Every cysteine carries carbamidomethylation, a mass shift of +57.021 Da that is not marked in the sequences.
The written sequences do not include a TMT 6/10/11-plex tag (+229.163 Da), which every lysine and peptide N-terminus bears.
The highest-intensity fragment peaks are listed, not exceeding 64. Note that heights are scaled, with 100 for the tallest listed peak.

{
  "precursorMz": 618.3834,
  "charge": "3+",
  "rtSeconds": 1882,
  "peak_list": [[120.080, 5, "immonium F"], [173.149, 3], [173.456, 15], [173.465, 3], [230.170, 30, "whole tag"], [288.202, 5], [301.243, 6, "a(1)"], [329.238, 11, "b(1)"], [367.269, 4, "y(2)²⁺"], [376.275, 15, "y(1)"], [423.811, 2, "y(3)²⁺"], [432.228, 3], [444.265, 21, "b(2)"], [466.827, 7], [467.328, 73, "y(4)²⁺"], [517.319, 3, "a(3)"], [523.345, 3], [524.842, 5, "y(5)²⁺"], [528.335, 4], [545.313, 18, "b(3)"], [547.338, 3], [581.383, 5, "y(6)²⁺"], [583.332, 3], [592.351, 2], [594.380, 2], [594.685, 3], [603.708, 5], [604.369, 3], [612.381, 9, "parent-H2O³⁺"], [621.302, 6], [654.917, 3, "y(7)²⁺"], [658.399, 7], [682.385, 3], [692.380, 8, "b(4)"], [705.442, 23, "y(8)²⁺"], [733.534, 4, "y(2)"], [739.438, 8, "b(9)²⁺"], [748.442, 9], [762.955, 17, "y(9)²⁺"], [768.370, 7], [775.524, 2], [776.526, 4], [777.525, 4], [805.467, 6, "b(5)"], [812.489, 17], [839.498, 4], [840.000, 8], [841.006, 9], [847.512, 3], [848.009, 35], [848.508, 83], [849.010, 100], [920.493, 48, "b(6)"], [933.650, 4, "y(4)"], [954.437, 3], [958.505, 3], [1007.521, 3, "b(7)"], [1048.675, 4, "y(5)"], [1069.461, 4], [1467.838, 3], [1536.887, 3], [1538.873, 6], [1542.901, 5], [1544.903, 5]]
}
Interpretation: VDTFLDSLKK [near certain]
Mods: only the fixed ones
Bonds covered: 9 of 9
Taxon: Homo sapiens
Neutral mass: 1852.128 Da
Apparently also in the isolation window: DSLLQDGEFSMDLR, 3+, precursor 618.98. Ions: y(2) 288.20, b(2) 432.23, y(5) 621.30, b(4) 658.40, y(6) 768.37, y(8) 954.44, b(7) 958.51, y(9) 1069.46

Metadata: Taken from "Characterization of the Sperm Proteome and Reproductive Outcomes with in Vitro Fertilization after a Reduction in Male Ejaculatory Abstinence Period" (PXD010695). Sampled organism(s): Homo sapiens. Recorded for this sample: material: sperm from semen; clinical group: normal. The proteins were cleaved with trypsin. Setup: Orbitrap Fusion, HCD.